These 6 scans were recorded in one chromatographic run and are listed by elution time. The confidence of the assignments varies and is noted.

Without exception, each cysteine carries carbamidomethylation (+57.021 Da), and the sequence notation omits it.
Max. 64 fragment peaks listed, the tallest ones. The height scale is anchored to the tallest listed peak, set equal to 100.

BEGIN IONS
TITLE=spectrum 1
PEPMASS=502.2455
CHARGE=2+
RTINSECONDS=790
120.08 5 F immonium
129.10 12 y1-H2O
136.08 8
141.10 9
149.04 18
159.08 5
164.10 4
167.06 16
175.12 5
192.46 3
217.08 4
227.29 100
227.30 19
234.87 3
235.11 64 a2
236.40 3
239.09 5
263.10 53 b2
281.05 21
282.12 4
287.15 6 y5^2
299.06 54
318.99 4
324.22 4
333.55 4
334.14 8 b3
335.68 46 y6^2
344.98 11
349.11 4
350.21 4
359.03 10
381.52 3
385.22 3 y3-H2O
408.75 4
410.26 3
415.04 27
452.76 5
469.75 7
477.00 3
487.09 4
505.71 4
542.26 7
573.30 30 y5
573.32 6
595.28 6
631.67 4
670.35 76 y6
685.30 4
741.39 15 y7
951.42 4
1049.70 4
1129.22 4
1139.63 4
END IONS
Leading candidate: DFAPP(ox)GQQK (tentative)

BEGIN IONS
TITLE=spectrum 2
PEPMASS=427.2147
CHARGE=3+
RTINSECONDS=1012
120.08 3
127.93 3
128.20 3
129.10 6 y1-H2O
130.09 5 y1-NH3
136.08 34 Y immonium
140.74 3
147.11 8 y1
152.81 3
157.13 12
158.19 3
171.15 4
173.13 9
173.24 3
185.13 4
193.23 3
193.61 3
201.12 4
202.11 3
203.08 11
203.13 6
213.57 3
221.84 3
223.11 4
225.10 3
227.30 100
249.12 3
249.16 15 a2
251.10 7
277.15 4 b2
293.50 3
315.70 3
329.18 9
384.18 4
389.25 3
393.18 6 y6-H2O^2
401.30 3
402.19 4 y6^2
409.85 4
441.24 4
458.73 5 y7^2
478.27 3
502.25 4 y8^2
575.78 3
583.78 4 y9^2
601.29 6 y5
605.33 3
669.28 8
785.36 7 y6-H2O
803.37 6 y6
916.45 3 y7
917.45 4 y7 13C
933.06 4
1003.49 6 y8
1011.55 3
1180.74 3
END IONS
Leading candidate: IYSLW(ox)EHSTK (leaning)

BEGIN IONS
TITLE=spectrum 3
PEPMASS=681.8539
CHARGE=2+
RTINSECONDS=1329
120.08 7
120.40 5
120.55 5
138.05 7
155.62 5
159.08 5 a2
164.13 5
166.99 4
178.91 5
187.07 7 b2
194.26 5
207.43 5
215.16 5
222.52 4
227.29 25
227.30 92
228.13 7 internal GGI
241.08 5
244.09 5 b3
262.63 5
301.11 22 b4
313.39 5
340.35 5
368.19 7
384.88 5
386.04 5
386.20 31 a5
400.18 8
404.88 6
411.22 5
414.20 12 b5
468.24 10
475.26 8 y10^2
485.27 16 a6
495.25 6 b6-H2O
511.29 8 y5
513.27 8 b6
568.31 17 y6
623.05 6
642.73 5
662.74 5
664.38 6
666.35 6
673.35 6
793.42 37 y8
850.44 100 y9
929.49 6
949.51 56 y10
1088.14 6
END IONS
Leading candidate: GEGGIVGPQGPP(ox)GPK (leaning)

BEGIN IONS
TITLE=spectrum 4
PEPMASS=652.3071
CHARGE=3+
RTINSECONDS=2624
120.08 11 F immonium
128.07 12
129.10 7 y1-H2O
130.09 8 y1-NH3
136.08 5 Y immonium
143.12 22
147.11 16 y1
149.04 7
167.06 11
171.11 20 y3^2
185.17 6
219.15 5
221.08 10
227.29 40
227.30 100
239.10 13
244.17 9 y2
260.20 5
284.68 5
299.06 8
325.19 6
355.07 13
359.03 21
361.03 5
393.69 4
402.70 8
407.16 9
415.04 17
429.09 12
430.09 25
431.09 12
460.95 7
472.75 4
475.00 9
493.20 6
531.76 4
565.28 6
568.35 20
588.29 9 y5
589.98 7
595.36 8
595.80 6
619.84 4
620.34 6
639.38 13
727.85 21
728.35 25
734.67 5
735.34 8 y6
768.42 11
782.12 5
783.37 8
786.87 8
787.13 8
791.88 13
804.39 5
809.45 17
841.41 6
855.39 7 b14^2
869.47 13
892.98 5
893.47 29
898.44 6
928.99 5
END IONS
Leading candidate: EKIYSTAFDYFSCPPK at M+2 (doubtful)

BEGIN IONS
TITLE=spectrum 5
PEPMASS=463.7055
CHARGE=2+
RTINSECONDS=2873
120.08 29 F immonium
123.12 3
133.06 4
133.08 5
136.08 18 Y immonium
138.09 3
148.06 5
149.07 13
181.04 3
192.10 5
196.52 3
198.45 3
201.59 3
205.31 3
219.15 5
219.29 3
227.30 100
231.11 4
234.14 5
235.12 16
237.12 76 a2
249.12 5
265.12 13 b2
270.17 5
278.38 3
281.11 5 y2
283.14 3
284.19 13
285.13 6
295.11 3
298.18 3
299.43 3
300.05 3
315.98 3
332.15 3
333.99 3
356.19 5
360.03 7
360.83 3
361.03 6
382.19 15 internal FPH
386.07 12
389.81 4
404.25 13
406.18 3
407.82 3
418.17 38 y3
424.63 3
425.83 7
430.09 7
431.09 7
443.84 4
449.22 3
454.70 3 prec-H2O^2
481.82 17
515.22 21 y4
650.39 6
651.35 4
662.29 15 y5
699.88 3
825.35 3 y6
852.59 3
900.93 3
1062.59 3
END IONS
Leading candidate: TYFPHFD (fairly confident)
Theoretical neutral mass: 925.3970 Da

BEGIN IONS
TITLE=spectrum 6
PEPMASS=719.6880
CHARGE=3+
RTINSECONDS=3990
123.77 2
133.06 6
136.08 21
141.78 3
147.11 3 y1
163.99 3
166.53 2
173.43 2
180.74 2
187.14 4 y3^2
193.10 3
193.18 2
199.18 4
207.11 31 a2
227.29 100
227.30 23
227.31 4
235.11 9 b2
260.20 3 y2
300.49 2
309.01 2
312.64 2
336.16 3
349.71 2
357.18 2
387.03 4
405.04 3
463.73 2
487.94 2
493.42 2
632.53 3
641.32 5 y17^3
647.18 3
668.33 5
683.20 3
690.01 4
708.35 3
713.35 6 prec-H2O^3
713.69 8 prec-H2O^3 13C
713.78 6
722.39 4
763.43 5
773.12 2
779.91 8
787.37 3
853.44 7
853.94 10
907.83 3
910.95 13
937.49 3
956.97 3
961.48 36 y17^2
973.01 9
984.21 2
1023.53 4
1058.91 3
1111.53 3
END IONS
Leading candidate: FSSQSRDTLCSCLSPGLIK at M+1 (tentative)

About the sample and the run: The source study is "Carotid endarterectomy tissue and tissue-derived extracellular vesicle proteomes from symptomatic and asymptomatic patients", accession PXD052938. The biological source of the sample is Homo sapiens. Proteins were cut into peptides with trypsin. MS instrument: Orbitrap Exploris 480 | fragmentation: HCD.